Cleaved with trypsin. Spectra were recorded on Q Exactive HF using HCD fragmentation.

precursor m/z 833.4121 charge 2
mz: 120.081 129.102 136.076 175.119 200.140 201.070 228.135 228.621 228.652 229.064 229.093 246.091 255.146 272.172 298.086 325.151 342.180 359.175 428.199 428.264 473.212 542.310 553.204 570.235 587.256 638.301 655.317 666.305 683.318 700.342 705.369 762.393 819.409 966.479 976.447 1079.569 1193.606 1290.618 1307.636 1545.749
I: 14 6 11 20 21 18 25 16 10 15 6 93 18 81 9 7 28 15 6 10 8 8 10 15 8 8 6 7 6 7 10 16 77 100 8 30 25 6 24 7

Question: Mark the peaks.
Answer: 175.119 y_1, 272.172 y_2, 428.264 y_4, 542.310 y_5, 705.369 y_6, 762.393 y_7, 819.409 y_8, 966.479 y_9, 1079.569 y_10, 1193.606 y_11, 1307.636 y_12, 246.091 b_2, 359.175 b_3, 473.212 b_4, 587.256 b_5, 700.342 b_6, 255.146 y_2-NH3, 1290.618 y_12-NH3, 229.064 b_2-NH3, 570.235 b_5-NH3, 683.318 b_6-NH3, 200.140 int(NL-CO), 228.135 int(NL), 229.093 int(NN), 342.180 int(NLN), 120.081 immonium F, 136.076 immonium Y

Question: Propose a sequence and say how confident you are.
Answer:
1. MNLNNLFGGYNGVPR (confidence 99%)

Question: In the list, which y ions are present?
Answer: y1, y2, y4, y5, y6, y7, y8, y9, y10, y11 and y12.